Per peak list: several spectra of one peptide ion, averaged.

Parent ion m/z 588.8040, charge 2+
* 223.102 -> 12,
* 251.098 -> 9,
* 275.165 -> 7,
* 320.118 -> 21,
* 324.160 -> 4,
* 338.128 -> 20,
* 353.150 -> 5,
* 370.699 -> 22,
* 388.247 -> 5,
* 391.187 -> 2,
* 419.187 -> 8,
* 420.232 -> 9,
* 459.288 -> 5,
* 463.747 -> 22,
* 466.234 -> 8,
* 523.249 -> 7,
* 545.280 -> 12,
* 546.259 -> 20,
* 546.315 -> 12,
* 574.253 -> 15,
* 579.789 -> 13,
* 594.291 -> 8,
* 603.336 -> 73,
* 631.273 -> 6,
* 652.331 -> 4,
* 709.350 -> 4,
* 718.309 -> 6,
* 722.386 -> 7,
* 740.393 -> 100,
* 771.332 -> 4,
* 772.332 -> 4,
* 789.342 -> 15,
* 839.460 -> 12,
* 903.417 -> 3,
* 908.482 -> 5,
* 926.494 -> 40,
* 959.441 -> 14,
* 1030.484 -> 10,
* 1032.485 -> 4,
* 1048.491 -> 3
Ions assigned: {"275.165": "y3", "388.247": "y4", "459.288": "y5", "546.315": "y6", "603.336": "y7", "740.393": "y8", "370.699": "y8++", "839.460": "y9", "420.232": "y9++", "926.494": "y10", "463.747": "y10++", "545.280": "y11++", "251.098": "b2", "338.128": "b3", "574.253": "b5", "631.273": "b6", "718.309": "b7", "789.342": "b8", "959.441": "b10", "1030.484": "b11", "722.386": "y8-H2O", "908.482": "y10-H2O", "320.118": "b3-H2O", "419.187": "b4-H2O", "771.332": "b8-H2O", "223.102": "a2", "546.259": "a5", "579.789": "p-H2O++", "324.160": "internal-SVH", "353.150": "internal-HGSA"}
Proposed peptides:
1. SYSVHGSALGAK, probability 0.99
Mods: none; Elemental formula: C51H81N15O17; Share of listed intensity explained: 91%; Backbone bonds with an ion: 11 of 11; From protein: Transketolase, chloroplastic (Q7SIC9); Residues: 271-282; Species: Zea mays

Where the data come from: This sample is of Zea mays origin. The data were collected using CID fragmentation.